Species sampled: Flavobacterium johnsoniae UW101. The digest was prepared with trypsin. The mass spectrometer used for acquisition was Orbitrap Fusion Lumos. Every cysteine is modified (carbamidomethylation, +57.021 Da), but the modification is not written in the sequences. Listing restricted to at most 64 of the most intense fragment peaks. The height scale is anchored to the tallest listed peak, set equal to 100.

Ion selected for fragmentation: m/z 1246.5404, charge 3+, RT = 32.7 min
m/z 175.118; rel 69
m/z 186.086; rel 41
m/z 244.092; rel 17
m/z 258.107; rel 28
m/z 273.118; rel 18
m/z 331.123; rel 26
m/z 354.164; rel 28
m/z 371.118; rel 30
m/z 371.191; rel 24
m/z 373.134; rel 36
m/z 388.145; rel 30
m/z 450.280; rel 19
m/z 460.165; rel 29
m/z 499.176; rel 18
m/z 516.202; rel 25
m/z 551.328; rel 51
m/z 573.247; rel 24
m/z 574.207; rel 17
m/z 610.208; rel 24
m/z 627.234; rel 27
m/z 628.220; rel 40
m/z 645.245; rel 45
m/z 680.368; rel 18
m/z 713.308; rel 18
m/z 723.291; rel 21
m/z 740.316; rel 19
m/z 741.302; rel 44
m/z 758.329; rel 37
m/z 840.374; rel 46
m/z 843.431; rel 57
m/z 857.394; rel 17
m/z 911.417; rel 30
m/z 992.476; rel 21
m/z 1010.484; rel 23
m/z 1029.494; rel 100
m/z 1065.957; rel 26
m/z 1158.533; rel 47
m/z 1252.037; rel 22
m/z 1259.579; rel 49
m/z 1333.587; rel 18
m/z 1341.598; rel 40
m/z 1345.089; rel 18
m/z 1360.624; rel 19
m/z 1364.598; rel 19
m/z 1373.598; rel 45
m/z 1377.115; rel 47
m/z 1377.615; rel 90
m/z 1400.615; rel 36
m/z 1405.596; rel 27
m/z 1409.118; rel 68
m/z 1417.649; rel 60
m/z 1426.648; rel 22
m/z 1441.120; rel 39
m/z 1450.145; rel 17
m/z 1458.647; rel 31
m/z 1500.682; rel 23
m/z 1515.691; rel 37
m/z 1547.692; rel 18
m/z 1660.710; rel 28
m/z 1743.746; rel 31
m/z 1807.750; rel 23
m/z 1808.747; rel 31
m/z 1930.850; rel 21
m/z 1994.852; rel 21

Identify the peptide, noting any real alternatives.
ANSDQELVAGSVAATEHSVM(+15.99)CM(+15.99)GTTEGEYETFKR
Reliability: near certain

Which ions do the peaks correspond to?
175.118 = y1+, 186.086 = b2+, 244.092 = internal DQ, 258.107 = internal QE, 273.118 = b3+, 331.123 = internal SDQ, 371.118 = b4-NH3+, 371.191 = internal QEL, 373.134 = internal DQE, 388.145 = b4+, 450.280 = y3+, 460.165 = internal SDQE, 499.176 = b5-NH3+, 516.202 = b5+, 551.328 = y4+, 627.234 = b6-H2O+, 628.220 = b6-NH3+, 645.245 = b6+, 680.368 = y5+, 740.316 = b7-H2O+, 741.302 = b7-NH3+, 758.329 = b7+, 840.374 = b8-NH3+, 843.431 = y6+, 857.394 = b8+, 1029.494 = y8+, 1158.533 = y9+, 1259.579 = y10+, 1360.624 = y11+, 1373.598 = y25-CH4SO++, 1400.615 = y12-NH3+, 1405.596 = y25++, 1409.118 = y26-CH4SO++, 1417.649 = y12+, 1441.120 = y26++, 1500.682 = y13-CH4SO+, 1660.710 = y14-CH4SO+, 1807.750 = y15-CH4SO+, 1808.747 = y15-CH4SO+ M+1

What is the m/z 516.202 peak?
Peak at m/z 516.202, assigned b5+: the first 5 residues (ANSDQ), charge 1+.